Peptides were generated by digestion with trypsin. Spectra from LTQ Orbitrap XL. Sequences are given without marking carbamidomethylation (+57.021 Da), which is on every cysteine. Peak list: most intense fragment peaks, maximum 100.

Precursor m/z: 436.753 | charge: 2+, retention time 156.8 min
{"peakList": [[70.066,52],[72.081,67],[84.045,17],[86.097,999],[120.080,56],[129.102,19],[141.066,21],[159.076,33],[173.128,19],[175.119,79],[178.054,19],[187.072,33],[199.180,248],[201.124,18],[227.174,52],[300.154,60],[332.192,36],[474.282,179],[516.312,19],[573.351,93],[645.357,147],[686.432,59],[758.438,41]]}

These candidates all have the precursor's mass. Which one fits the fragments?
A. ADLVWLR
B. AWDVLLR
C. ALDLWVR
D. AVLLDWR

Answer: A
b and y ions matched in the spectrum: 6 for A, 1 for B, 3 for C and 1 for D.

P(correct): 95%
Fragment annotation: 86.097 imm(L/I); 474.282 y3; 573.351 y4; 175.119 y1; 72.081 imm(V); 300.154 b3; 686.432 y5; 159.076 a2; 187.072 b2